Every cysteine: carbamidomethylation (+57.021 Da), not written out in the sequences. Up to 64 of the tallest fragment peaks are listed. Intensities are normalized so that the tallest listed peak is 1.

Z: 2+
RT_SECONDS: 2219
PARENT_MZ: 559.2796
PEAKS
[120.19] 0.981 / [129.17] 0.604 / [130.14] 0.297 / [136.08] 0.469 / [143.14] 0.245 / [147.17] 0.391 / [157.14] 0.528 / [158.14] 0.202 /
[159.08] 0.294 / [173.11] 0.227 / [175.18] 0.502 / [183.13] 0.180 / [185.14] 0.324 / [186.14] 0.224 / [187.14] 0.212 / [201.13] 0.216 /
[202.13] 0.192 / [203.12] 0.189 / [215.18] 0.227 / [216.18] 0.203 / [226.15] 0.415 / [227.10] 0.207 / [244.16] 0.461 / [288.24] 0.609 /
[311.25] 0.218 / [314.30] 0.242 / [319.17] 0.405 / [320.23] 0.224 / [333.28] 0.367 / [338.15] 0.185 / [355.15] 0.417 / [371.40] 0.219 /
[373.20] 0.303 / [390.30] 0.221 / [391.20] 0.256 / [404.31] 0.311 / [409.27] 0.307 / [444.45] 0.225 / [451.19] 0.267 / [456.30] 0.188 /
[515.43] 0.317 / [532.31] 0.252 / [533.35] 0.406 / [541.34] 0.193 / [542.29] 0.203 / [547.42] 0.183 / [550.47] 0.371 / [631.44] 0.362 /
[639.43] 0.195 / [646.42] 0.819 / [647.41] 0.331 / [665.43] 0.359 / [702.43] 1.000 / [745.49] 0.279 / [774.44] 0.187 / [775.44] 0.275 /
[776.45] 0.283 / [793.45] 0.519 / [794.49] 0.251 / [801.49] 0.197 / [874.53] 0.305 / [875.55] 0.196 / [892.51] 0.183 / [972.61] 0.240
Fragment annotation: 147.17 [y1+ +K], 333.28 [y2+ +W], 404.31 [y3+ +A], 533.35 [y4+ +E], 646.42 [y5+ +I], 745.49 [y6+ +V], 874.53 [y7+ +E], 244.16 [b2+ +EN], 373.20 [b3+ +E], 129.17 [y1-H2O+], 226.15 [b2-H2O+], 355.15 [b3-H2O+], 550.47 [precursor-H2O++], 159.08 [imm. W], 647.41 [y5+ isotope], 875.55 [y7+ isotope]
Top candidate: ENEVIEAWK
Est. probability: 0.99
Modifications: none
Elemental formula: C50H76N12O17
Calculated mass: 1116.5451 Da
Precursor mass error: -0.4 ppm
Matched intensity: 30%
Precursor neutral mass: 1116.545 Da

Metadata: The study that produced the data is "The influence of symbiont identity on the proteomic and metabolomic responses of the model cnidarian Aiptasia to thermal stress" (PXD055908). Sampled organism(s): Exaiptasia diaphana. The sample: material: host tissue fraction (symbionts removed). Cleavage enzyme: trypsin. The mass spectrometer used was Orbitrap Fusion Lumos, with HCD as the fragmentation method. MS2 resolution: low (0.5 m/z tolerance).